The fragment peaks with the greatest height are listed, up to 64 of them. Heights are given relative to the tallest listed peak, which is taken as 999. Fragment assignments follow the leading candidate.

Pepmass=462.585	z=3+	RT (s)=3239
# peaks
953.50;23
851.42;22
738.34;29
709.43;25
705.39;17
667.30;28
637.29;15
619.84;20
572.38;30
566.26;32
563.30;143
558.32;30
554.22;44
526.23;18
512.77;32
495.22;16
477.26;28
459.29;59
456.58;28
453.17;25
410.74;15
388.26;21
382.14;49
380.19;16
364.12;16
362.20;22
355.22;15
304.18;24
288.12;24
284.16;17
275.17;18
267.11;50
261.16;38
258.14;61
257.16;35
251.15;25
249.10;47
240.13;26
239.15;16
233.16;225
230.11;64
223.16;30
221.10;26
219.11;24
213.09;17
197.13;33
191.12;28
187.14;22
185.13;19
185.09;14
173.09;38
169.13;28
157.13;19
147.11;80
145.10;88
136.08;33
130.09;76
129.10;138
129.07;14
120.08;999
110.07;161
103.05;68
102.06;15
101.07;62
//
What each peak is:
  147.11 y1
  275.17 y2
  388.26 y3
  459.29 y4
  572.38 y5
  709.43 y6
  355.22 y6 2+
  953.50 y8
  477.26 y8 2+
  512.77 y9 2+
  563.30 y10 2+
  619.84 y11 2+
  261.16 b2
  362.20 b3
  129.10 y1-H2O
  130.09 y1-NH3
  257.16 y2-H2O
  258.14 y2-NH3
  410.74 y7-H2O 2+
  233.16 a2
  456.58 prec-H2O 3+
  145.10 TA-CO internal
  157.13 IA-CO internal
  173.09 TA internal
  185.13 IA internal
  223.16 HI-CO internal
  249.10 EH-H2O internal
  251.15 HI internal
  267.11 EH internal
  288.12 TAD internal
  364.12 DEH-H2O internal
  380.19 EHI internal
  382.14 DEH internal
  453.17 ADEH internal
  495.22 DEHI internal
  101.07 imm(Q)
  102.06 imm(E)
  110.07 imm(H)
  120.08 imm(F)
Match: FLTADEHIALQK 0.99
Mods: none | Elemental formula: C63H100N16O19 | Calculated mass: 1384.7351 Da | Share of listed intensity explained: 80% | Protein's organism: Brugia malayi | Measured neutral mass: 1384.733 Da

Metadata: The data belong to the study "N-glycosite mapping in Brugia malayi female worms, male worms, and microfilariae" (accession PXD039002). Organism(s): Brugia malayi. Sample details: material: microfilariae; time: microfilariae; treatment: PNGase F deglycosylation in 18O water; extract: total tryptic peptides (no enrichment). Protease used: trypsin. The measurements used Q Exactive as the mass spectrometer and HCD for fragmentation.